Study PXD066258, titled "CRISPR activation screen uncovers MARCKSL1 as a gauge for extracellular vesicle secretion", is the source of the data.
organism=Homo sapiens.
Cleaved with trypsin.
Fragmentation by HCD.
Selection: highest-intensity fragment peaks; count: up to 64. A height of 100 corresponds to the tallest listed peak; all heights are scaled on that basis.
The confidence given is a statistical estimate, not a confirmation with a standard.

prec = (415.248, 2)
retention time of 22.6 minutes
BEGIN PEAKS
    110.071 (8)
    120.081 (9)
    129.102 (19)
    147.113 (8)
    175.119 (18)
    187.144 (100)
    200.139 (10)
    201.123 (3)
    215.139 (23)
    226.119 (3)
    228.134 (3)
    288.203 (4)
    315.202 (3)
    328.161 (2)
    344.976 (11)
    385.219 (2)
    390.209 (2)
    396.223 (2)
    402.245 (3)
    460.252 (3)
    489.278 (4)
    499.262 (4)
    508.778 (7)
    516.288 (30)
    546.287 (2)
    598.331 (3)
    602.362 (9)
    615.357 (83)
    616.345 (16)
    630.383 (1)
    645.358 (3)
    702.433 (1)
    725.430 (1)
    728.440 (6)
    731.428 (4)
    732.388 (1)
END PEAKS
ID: TLVNNLR
Match probability: 99%
Mods: none | Molecular formula: C35H64N12O11 | Share of listed intensity explained: 71% | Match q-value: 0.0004 | Protein: Kinetochore-associated protein 1 (KNTC1, P50748) | Protein positions: 687-693 | Species: Homo sapiens | Measured neutral mass: 828.481 Da | Order not shown by the fragments: none
Labelled peaks:
y1	175.119
a2	187.144
internal-NL-CO	200.139
b2	215.139
internal-NL	228.134
y2	288.203
internal-VNN	328.161
y3-NH3	385.219
y3	402.245
y4-NH3	499.262
y4	516.288
y5-NH3	598.331
y5	615.357
y6	728.440